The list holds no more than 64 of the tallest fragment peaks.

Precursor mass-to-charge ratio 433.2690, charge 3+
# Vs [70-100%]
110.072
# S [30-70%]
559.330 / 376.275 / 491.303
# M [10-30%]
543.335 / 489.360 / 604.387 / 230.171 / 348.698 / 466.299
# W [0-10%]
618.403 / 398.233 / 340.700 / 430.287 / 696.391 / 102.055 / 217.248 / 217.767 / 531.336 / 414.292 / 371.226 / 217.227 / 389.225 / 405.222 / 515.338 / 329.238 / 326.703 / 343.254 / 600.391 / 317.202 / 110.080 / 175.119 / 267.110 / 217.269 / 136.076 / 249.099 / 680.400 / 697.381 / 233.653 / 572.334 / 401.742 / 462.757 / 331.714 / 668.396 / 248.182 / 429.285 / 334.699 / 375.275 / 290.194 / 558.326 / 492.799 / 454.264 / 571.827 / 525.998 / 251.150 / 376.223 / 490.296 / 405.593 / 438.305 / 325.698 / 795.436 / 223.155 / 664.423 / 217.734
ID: (tmt)-IAEHELK(tmt)
Est. probability: 98%
PTMs: a TMT 6/10/11-plex tag on the N-terminus and a TMT 6/10/11-plex tag on K7
Chemical formula: C53[13C]8H102N12[15N]2O16
Monoisotopic mass: 1296.7807 Da
Mass error: +3.4 ppm
Explained intensity: 50%
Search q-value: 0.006
Neutral mass: 1296.785 Da
Peak assignments:
102.055  immonium E
110.072  immonium H
230.171  tag ion
249.099  int(EH-H2O)
267.110  int(EH)
340.700  b4++
343.254  b1
376.275  y1
405.222  b5++
414.292  b2
489.360  y2
515.338  a3
543.335  b3
600.391  y3-H2O
618.403  y3

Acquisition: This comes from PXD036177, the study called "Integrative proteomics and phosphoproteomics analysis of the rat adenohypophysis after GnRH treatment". Species sampled: Rattus norvegicus. The sample: material: adenohypophysis; multiplexed conditions: negative control and GnRH (gonadorelin) treated. The proteins had been digested by trypsin. The peptide ions were fragmented by HCD; the mass spectrometer was Q Exactive HF.